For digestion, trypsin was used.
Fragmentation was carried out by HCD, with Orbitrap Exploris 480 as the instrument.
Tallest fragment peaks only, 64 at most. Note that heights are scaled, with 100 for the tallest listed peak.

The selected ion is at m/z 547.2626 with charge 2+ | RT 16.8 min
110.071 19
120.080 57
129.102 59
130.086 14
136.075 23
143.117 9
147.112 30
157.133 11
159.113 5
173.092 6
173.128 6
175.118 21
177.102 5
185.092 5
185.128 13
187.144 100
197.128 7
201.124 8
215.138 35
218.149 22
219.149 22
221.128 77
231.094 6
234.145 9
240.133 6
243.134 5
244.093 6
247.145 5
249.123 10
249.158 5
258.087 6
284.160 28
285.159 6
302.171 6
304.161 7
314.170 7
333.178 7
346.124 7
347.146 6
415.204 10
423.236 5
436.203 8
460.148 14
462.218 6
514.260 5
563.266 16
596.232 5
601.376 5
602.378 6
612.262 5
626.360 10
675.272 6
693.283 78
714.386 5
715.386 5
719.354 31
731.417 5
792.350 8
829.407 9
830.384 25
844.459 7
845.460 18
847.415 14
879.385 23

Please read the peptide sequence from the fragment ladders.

Neutral mass 1092.511 Da (precursor m/z 547.2626, 2+).

y ions in order from the C-terminus, measured from water plus a proton (19.018):
y1 147.112: +128.094 = K
y2 234.145: +87.033 = S
y4 436.203: +202.058 = a gap that fits A + M, or D + S (order open)
y5 596.232: +160.029 = C(+57.02)
y6 693.283: +97.051 = P
y7 792.350: +99.067 = V
y8 879.385: +87.035 = S
Interval from the last y ion to the full peptide (MH+): 214.13 = a gap that fits L/I + T (order open)

Starting from a proton (1.007), the b series reads from the N-terminus:
b2 215.138: +214.131 = a gap that fits L/I + T (order open)
b3 302.171: +87.033 = S

Combined: {214.131}SVPC[+57.0215]{202.058}SK. These steps give only the mass of each gap.

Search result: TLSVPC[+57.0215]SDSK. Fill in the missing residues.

- TL: calculated 214.132, observed 214.131
- SD: calculated 202.059, observed 202.058
Its calculated mass is 1092.512 Da, and the precursor gives 1092.511.

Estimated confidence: 0.99
Peak identities: y1-H2O 129.102; y1-NH3 130.086; y1 147.112; a2 187.144; b2-H2O 197.128; b2 215.138; y2 234.145; b3-H2O 284.160; b3 302.171; y6++ 347.146; y4 436.203; internal-PC[+57.0215]SD 460.148; y5 596.232; y6-H2O 675.272; y6 693.283; y7 792.350; y8 879.385